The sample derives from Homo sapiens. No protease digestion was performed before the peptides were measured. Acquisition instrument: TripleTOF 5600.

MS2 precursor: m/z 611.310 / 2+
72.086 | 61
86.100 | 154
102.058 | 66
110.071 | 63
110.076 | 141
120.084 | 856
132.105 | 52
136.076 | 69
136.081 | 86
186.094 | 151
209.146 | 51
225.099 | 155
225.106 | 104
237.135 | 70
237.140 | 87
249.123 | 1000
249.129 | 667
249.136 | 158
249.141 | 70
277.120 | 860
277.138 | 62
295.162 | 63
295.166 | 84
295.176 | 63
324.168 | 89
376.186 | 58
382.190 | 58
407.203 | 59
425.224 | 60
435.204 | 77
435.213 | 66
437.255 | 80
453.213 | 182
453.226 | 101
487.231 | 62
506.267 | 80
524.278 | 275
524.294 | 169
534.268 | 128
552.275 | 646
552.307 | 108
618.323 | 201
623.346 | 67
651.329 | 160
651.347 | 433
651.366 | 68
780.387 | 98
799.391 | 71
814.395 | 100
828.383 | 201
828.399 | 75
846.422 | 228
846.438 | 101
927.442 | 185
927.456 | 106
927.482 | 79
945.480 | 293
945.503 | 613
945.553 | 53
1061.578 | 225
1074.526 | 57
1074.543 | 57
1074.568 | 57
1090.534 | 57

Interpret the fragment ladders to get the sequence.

For precursor m/z 611.310 and charge 2+: neutral mass 1220.605 Da.

y-ion series, C-terminus onward, starting at 19.018 (water plus a proton):
y2 295.166: +276.148 = possibly L/I + Y
y(n) 618.323: +323.157 = possibly H + W
y(n) 846.438: +228.115 = possibly D + L/I, or E + V
y(n) 945.503: +99.065 = V
y(n) 1074.543: +129.040 = E
Gap between the last y ion and the whole peptide (MH+): 147.07 = F

b series, reading in from the N-terminus, initial value a proton (1.007):
b2 277.120: +276.113 = possibly E + F
b3 376.186: +99.066 = V
b(n) 828.383: +452.197 = a stretch of undetermined residues
b(n) 927.456: +99.073 = V
b(n) 1090.534: +163.078 = Y
Remaining mass between the last b ion and MH+ - H2O: 113.07 = L/I

Between the cleavages of b 828.383 and y 618.323, by the precursor mass: 224.09 = possibly H + S

Combined: FEV{228.115}{224.09}VYL. These steps give only the mass of each gap. Read L as L or I.

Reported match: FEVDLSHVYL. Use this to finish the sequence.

Gap 228.115 -> DL (228.111)
Gap 224.09 -> SH (224.091)
Calculated mass 1220.608 Da; observed 1220.605 Da.

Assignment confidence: firm
Labelled peaks:
H immonium 110.071
Y immonium 136.076
a2 249.123
b2 277.120
y2 295.166
SHV internal 324.168
b3 376.186
SHVY internal 487.231
y5 618.323
b7 828.383
y7 846.438
b8 927.456
y8-18 927.482
y8 945.503
y9 1074.543
b9 1090.534